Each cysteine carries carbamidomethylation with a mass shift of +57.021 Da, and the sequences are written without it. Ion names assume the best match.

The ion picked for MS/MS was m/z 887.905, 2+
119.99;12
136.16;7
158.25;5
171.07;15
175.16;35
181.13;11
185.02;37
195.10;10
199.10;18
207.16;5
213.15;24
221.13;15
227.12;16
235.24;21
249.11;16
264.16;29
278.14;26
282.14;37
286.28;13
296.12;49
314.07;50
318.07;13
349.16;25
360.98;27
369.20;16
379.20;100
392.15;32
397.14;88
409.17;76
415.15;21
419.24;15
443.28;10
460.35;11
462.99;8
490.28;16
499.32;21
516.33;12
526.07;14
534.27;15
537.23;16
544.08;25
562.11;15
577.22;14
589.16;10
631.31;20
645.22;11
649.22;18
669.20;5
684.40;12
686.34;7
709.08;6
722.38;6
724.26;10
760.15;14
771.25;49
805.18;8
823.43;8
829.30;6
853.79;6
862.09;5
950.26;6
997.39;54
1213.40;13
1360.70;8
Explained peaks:
mz,ion
175.16,y1 +R
409.17,y3 +PH
537.23,y4 +Q
684.40,y5 +F
771.25,y6 +S
997.39,y8 +PE
499.32,y8^2
1213.40,y10 +SE
1360.70,y11 +F
213.15,b2 +DP
314.07,b3 +T
415.15,b4 +T
562.11,b5 +F
649.22,b6 +S
392.15,y3-NH3
490.28,y8-H2O^2
722.38,y12-H2O^2
195.10,b2-H2O
296.12,b3-H2O
397.14,b4-H2O
631.31,b6-H2O
185.02,a2
534.27,a5
119.99,immonium F
Top candidate: DPTTFSEPESFQPHR (99%)
Modified residues: none | Formula: C78H111N21O27 | Share of listed intensity explained: 53% | Bonds covered: 11 of 14 | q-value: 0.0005 | Neutral mass: 1773.795 Da | Order not shown by the fragments: D1-P2, P8-E9, P13-H14

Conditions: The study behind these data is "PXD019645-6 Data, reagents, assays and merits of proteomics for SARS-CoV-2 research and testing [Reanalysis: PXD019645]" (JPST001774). The protease here was trypsin. The measurements were made on Orbitrap Fusion Lumos. Fragment tolerance: 0.5 m/z.